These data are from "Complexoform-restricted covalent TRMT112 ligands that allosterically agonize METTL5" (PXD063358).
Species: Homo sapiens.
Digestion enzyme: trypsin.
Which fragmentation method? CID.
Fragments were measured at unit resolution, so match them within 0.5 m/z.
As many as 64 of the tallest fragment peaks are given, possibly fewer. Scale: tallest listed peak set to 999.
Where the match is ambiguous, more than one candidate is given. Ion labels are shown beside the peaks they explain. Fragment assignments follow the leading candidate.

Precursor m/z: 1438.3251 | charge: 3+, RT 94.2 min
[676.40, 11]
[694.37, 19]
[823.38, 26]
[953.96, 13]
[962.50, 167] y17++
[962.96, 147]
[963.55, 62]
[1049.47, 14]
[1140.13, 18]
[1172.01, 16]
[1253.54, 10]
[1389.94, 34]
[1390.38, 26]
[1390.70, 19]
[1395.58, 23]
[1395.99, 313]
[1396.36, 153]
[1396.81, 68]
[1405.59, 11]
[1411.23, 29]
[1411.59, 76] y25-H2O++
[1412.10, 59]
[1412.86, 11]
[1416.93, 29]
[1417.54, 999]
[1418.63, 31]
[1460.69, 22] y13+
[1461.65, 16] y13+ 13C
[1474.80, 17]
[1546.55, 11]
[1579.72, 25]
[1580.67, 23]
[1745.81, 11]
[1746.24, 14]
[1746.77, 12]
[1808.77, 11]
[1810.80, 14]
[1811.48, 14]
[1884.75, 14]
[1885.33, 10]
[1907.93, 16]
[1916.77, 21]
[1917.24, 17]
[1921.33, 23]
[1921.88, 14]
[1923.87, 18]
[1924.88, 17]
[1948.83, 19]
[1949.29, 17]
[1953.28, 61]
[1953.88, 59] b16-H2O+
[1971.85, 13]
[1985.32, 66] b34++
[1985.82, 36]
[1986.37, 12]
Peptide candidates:
#1 (+304.21)-LSGNM(+15.99)FSTGSGNTYAYGVM(+15.99)DSGYRPNLSPEEAYDLGR: 0.90
Monoisotopic mass: 4311.9650 Da; Error: -2.7 ppm; Share of listed intensity explained: 14%; Cleavages seen: 3 of 36; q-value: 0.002; Protein: Proteasome subunit beta type-8 (PSMB8, P28062); Neutral mass: 4311.953 Da; Order taken from the database: L1-D20, S21-R24, P25-D34, L35-R37